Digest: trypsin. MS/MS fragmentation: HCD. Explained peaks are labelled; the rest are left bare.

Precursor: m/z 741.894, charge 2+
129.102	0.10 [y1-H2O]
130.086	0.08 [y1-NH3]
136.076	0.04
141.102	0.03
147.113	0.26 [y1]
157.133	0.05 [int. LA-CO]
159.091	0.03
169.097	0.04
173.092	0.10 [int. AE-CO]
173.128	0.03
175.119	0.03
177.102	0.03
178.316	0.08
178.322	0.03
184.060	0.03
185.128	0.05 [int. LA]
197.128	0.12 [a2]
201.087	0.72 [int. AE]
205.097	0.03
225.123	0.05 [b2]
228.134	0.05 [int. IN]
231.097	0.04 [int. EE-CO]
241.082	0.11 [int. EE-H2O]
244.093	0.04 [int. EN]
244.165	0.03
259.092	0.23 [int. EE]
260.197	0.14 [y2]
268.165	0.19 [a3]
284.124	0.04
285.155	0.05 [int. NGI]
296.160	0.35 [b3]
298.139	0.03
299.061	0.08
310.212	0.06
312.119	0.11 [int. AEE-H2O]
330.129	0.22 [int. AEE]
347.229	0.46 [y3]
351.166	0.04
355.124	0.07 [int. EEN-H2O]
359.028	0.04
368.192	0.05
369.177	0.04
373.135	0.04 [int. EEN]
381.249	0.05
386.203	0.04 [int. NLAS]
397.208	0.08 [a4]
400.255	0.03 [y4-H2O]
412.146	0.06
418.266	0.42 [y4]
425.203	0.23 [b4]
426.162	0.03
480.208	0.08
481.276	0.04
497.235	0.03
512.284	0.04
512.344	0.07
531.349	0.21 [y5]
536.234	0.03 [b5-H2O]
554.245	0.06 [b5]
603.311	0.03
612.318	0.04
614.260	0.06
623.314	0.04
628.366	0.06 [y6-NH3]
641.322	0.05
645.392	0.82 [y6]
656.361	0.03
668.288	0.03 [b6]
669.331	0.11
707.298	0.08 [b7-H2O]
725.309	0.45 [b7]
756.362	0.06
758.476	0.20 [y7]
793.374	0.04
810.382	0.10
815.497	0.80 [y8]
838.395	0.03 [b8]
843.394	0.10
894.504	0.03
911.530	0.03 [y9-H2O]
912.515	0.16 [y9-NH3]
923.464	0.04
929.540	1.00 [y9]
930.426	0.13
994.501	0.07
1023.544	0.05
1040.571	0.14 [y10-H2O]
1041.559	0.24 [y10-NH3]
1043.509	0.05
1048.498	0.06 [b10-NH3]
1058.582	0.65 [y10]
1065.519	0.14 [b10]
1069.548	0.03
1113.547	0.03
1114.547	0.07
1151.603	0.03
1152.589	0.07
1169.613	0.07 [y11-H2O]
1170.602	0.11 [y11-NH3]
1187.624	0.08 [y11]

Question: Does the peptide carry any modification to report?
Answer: Yes, it is modified: cyclisation to pyroglutamate on the N-terminus.

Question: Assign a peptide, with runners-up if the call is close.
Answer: {"(pyro)-QLAEENGINLASIK": "99%"}

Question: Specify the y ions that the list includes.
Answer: y1, y2, y3, y4, y5, y6, y7, y8, y9, y10 and y11.

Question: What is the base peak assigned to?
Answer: m/z 929.540 is labelled y9, which refers to the last 9 residues (NGINLASIK), charge 1+.